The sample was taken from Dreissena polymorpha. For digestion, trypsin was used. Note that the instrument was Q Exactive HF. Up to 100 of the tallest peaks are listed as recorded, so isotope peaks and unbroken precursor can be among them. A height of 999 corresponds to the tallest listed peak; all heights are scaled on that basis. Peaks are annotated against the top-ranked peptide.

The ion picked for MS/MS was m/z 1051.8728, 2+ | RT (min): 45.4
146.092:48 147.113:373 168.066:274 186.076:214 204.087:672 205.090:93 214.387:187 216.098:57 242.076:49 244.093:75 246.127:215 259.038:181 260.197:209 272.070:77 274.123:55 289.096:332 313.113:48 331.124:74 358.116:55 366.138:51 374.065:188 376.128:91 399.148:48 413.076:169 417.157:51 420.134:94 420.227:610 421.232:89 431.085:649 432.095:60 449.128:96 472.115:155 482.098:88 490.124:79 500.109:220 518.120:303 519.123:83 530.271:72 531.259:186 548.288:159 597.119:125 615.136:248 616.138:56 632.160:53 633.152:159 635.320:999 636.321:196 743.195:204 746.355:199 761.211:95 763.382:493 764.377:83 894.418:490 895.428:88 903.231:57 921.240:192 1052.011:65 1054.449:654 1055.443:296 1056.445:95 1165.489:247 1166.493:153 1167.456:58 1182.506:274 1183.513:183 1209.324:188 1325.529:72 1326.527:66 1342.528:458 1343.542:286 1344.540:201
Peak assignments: 147.113 [y1+], 216.098 [int(QS)], 244.093 [int(DQ)], 246.127 [int(C(cam)I-CO)], 259.038 [b2+], 260.197 [y2+], 274.123 [int(C(cam)I)], 289.096 [int(QC(cam))], 313.113 [int(SDQ-H2O)], 331.124 [int(SDQ)], 358.116 [int(SQC(cam)-H2O)], 374.065 [b3+], 376.128 [int(SQC(cam))], 413.076 [b4-H2O+], 417.157 [int(QC(cam)Q)], 420.134 [int(QC(cam)M)], 420.227 [y3+], 421.232 [y3+ M+1], 431.085 [b4+], 449.128 [int(C(cam)QC(cam))], 490.124 [a5+], 500.109 [b5-H2O+], 518.120 [b5+], 519.123 [b5+ M+1], 531.259 [y4-NH3+], 548.288 [y4+], 615.136 [b6-H2O+], 616.138 [b6-H2O+ M+1], 633.152 [b6+], 635.320 [y5+], 636.321 [y5+ M+1], 743.195 [b7-H2O+], 746.355 [y6-NH3+], 761.211 [b7+], 763.382 [y6+], 894.418 [y7+], 895.428 [y7+ M+1], 903.231 [b8-H2O+], 921.240 [b8+], 1054.449 [y8+], 1165.489 [y9-NH3+], 1166.493 [y9-NH3+ M+1], 1182.506 [y9+], 1183.513 [y9+ M+1], 1209.324 [b10+], 1342.528 [y10+], 1343.542 [y10+ M+1], 1344.540 [y10+ M+2]
ID: C(pyrocam)DDGSDQC(cam)QC(cam)MQSQC(cam)IK [fair]
Precursor neutral mass: 2101.731 Da